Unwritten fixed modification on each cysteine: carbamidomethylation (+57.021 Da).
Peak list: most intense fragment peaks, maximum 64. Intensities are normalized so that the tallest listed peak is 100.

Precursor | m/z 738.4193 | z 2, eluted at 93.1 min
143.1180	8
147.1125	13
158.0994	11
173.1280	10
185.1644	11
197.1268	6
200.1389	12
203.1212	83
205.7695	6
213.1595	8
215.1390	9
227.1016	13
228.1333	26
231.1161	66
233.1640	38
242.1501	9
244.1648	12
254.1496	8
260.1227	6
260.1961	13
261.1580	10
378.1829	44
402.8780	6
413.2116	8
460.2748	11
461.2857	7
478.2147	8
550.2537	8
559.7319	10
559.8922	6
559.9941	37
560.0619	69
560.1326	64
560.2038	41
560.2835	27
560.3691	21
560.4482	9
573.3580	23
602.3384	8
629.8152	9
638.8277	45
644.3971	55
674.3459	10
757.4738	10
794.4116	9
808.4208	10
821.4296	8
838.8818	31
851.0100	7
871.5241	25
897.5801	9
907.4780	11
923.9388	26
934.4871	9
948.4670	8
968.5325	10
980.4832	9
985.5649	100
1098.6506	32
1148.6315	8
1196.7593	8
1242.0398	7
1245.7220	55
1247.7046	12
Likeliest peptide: MVFINNIALAQ[Deamidated]IK
P(correct): 99%
PTMs: deamidation on Q11; Elemental formula: C68H114N16O18S; Theoretical neutral mass: 1474.8218 Da; Precursor error: +1.5 ppm; Share of listed intensity explained: 48%; Protein's organism: Homo sapiens; Precursor neutral mass: 1474.824 Da
Annotated peaks: 147.1125: y1; 200.1389: internal IN-CO; 203.1212: a2; 228.1333: internal IN; 231.1161: b2; 233.1640: internal FI-CO; 260.1961: y2; 261.1580: internal FI; 378.1829: b3; 413.2116: internal NNIA; 460.2748: y4; 573.3580: y5; 644.3971: y6; 757.4738: y7; 871.5241: y8; 968.5325: y9-NH3; 985.5649: y9; 1098.6506: y10; 1245.7220: y11

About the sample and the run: The sample is from Homo sapiens. enzyme=trypsin. Precursors were fragmented using HCD.